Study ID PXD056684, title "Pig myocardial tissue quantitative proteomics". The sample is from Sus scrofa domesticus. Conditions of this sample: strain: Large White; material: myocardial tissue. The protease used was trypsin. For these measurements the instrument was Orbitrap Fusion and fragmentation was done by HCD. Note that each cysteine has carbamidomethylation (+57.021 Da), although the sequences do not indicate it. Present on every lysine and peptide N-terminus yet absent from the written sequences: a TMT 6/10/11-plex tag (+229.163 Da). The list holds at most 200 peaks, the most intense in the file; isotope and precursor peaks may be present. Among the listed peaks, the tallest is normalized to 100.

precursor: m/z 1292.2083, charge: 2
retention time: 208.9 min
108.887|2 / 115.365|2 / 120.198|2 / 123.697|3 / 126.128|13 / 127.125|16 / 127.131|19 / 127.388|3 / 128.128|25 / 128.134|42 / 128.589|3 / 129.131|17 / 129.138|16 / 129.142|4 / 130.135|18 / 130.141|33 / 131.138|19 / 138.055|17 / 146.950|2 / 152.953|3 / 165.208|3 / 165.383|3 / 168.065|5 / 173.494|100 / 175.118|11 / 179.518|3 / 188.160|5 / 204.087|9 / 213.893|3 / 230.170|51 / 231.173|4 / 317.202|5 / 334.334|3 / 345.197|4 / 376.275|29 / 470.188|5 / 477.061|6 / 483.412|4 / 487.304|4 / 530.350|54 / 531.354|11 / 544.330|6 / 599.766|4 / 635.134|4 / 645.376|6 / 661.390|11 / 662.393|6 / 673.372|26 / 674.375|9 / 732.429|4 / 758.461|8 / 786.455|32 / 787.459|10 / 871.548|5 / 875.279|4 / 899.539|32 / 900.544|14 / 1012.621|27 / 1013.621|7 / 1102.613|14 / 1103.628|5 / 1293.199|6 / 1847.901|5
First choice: SGLGELILPENEPGSSIMPGK (prob. 0.99)
Modifications: only the fixed ones
Elemental formula: C108[13C]8H193N25[15N]2O36S
Theoretical neutral mass: 2582.4031 Da
Precursor error: -0.4 ppm
Share of listed intensity explained: 72%
Bonds covered: 11 of 20
Neutral mass: 2582.402 Da
Order taken from the database: G2-L3, P9-E12, P13-I17, P19-G20
Fragment assignments:
530.350,y3
230.170,cleaved tag
128.134,tag reporter
130.141,tag reporter
786.455,b6
899.539,b7
376.275,y1
1012.621,b8
673.372,b5
128.128,tag reporter
127.131,tag reporter
131.138,tag reporter
130.135,tag reporter
129.131,tag reporter
129.138,tag reporter
127.125,tag reporter
900.544,b7 isotope
1102.613,y9
126.128,tag reporter
661.390,y4
531.354,y3 isotope
787.459,b6 isotope
674.375,b5 isotope
758.461,a6
1013.621,b8 isotope
645.376,a5
544.330,b4
662.393,y4 isotope
317.202,b1
871.548,a7
470.188,internal PENE
487.304,b3
231.173,cleaved tag isotope
129.142,tag reporter